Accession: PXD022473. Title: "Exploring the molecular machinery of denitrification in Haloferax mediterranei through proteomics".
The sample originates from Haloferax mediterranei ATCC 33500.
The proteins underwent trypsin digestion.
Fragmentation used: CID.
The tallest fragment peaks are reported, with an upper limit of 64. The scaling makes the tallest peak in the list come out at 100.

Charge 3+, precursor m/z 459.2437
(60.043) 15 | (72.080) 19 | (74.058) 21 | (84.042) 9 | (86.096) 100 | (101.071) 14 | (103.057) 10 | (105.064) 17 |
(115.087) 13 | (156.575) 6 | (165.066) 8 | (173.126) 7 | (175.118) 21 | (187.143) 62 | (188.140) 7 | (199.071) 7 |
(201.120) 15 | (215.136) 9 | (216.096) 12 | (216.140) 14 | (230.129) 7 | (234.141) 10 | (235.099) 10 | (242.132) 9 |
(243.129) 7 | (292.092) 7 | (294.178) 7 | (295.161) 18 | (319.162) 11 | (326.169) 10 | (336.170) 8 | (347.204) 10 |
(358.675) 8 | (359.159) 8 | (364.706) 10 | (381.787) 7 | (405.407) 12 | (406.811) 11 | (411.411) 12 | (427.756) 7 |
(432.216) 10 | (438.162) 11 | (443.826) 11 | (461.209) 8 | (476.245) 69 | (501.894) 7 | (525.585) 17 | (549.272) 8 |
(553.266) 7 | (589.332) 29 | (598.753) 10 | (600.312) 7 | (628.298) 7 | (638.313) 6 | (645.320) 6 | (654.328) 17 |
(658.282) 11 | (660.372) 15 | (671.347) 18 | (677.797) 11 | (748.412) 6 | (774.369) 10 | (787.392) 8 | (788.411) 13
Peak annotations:
imm(S)	60.043
imm(L/I)	86.096
imm(Q)	101.071
y_1	175.118
a_2	187.143
b_2	215.136
internal GTG	216.096
y_3	347.204
y_4	476.245
y_5	589.332
b_7-NH3	628.298
b_7	645.320
y_6	660.372
b_9	787.392
y_8	788.411
Candidate sequences:
  TISQGTGAAIETAR 0.99
Mods: none
Elemental formula: C56H98N18O22
Theoretical neutral mass: 1374.7103 Da
Precursor error: -0.8 ppm
Share of listed intensity explained: 43%
Bonds covered: 8 of 13
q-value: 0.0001
Precursor neutral mass: 1374.709 Da